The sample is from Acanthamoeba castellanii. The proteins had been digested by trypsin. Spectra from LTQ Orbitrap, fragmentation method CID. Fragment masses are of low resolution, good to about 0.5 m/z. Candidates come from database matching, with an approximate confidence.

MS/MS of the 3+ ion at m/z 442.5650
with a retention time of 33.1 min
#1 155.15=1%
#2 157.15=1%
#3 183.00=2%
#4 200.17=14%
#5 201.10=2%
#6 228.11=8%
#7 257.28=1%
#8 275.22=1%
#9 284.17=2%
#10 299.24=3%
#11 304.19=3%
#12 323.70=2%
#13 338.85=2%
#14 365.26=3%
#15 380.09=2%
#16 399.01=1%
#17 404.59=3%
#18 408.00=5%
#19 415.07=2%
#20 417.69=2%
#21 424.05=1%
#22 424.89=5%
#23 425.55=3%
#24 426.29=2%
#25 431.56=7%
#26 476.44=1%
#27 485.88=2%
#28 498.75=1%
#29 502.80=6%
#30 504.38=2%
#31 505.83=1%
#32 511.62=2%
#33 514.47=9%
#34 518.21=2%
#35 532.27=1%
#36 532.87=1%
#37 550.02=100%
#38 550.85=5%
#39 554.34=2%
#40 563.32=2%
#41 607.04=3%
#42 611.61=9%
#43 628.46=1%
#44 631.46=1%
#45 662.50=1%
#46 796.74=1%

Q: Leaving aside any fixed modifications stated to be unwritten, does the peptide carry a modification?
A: No modification to report.

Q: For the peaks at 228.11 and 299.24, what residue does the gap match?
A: For a gap of 71.13, the match is alanine (A), with residue mass 71.04.

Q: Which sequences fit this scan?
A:
1) NLAIHLTSGDER	0.99

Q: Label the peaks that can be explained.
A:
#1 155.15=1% unassigned
#2 157.15=1% unassigned
#3 183.00=2% unassigned
#4 200.17=14% a_2
#5 201.10=2% unassigned
#6 228.11=8% b_2
#7 257.28=1% unassigned
#8 275.22=1% unassigned
#9 284.17=2% unassigned
#10 299.24=3% b_3
#11 304.19=3% y_2
#12 323.70=2% unassigned
#13 338.85=2% unassigned
#14 365.26=3% unassigned
#15 380.09=2% unassigned
#16 399.01=1% unassigned
#17 404.59=3% unassigned
#18 408.00=5% unassigned
#19 415.07=2% unassigned
#20 417.69=2% unassigned
#21 424.05=1% unassigned
#22 424.89=5% unassigned
#23 425.55=3% unassigned
#24 426.29=2% unassigned
#25 431.56=7% unassigned
#26 476.44=1% unassigned
#27 485.88=2% unassigned
#28 498.75=1% unassigned
#29 502.80=6% b_10-H2O^2
#30 504.38=2% unassigned
#31 505.83=1% unassigned
#32 511.62=2% unassigned
#33 514.47=9% y_9^2
#34 518.21=2% unassigned
#35 532.27=1% unassigned
#36 532.87=1% unassigned
#37 550.02=100% y_10^2
#38 550.85=5% unassigned
#39 554.34=2% unassigned
#40 563.32=2% y_5
#41 607.04=3% unassigned
#42 611.61=9% unassigned
#43 628.46=1% unassigned
#44 631.46=1% unassigned
#45 662.50=1% unassigned
#46 796.74=1% unassigned

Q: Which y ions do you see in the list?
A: y2, y5, y9 and y10.

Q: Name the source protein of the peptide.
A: aspartyl aminopeptidase (ACA1_366690, L8GM39), residues 66 to 77.